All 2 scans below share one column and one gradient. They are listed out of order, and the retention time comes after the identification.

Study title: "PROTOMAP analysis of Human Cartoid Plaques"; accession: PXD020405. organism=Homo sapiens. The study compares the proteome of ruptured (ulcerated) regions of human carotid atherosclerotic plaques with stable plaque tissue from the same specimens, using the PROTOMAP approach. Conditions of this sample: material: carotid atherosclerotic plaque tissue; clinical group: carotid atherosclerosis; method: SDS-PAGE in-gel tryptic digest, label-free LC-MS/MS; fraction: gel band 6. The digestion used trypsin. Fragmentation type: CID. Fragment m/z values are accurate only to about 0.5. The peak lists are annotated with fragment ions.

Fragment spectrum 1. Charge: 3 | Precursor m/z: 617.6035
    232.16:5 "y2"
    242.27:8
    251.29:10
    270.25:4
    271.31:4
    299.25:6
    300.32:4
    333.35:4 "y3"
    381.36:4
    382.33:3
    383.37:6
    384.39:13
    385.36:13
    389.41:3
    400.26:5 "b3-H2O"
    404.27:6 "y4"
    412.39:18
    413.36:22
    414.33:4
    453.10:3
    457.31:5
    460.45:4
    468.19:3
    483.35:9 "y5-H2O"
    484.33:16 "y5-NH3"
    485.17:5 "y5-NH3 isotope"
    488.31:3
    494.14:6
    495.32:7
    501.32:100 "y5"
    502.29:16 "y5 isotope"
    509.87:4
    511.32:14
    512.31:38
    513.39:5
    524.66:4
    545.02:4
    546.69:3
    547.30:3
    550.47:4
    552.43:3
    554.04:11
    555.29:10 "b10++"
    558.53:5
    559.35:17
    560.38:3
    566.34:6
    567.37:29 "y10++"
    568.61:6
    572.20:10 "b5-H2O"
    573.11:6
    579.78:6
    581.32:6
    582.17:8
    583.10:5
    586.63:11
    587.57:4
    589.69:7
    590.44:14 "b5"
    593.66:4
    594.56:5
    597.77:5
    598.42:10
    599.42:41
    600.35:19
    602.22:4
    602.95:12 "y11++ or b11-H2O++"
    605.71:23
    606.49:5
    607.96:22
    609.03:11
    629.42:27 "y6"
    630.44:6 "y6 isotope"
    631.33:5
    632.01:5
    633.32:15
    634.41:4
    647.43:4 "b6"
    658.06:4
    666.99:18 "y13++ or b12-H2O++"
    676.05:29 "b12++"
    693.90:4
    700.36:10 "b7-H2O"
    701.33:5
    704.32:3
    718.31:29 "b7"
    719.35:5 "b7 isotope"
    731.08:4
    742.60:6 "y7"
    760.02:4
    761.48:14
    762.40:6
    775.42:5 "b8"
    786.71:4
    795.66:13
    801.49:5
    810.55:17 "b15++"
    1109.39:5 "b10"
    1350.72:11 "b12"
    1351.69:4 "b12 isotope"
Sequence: EQC(cam)TAGAGC(cam)C(pam)LQPATGR (probable)
Retention time: 60.1 min

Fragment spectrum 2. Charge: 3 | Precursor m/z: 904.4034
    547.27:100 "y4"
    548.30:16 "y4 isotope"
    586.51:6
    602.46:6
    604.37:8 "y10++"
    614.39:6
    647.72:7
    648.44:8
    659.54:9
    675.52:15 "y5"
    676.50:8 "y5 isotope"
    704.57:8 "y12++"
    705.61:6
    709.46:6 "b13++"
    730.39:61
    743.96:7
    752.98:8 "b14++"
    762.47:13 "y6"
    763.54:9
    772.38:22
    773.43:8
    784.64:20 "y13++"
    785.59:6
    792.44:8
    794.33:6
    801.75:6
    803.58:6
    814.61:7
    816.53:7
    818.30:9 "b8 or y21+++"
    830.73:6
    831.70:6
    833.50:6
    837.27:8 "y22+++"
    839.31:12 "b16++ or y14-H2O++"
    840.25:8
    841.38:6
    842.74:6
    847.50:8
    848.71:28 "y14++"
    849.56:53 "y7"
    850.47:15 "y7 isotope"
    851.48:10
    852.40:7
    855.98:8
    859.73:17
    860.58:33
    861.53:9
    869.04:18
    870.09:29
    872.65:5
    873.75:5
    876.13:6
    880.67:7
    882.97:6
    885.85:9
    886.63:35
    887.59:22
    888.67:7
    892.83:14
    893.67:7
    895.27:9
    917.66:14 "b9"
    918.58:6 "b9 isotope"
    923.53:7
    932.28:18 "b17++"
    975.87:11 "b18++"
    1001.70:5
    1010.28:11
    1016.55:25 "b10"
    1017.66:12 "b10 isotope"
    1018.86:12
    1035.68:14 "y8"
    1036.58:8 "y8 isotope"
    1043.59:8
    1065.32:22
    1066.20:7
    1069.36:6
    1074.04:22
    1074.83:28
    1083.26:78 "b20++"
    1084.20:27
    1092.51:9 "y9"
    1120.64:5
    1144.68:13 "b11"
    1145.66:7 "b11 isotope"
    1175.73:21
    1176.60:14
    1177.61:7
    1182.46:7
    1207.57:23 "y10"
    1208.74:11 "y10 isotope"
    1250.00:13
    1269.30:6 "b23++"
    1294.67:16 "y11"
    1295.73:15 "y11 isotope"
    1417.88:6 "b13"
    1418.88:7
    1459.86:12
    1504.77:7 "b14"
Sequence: TTGGKDEEVVQC(cam)LSDGWSSQPTC(pam)R (probable)
Retention time: 89.1 min